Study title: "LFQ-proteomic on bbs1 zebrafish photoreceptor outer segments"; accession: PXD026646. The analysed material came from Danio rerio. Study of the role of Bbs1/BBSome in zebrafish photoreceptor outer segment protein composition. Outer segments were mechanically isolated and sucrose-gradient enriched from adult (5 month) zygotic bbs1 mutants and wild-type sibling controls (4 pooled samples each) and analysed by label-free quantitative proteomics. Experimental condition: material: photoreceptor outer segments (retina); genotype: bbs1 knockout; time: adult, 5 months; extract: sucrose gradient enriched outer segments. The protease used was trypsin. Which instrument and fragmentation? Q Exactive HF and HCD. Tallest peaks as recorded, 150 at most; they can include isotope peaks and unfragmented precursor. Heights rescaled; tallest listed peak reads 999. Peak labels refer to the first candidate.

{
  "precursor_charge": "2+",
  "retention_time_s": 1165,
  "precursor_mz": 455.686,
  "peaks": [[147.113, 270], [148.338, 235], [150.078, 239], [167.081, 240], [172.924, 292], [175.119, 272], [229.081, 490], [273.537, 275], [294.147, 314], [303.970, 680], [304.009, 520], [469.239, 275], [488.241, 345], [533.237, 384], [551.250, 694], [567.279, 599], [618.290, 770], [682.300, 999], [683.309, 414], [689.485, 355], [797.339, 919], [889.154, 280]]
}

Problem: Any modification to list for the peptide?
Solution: Yes. The peptide carries the following: acetylation on the N-terminus and oxidation on M6.

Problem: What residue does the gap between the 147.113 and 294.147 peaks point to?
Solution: Measured gap 147.034 versus residue mass 147.035: a match to methionine (M) with oxidation.

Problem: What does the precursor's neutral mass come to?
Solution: 909.357 Da = 2 × (m/z − 1.00728).

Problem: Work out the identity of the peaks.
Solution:
147.113  y1 +K
294.147  y2 +M(+15.99)
551.250  y4 +EQ
682.300  y5 +M
229.081  b2 +(+42.01)-GE
533.237  y4-H2O
618.290  y5-CH4SO
683.309  y5 iso1

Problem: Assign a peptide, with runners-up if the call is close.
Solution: (+42.01)-GEMEQM(+15.99)K - 0.99

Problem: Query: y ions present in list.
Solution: y1, y2, y4 and y5.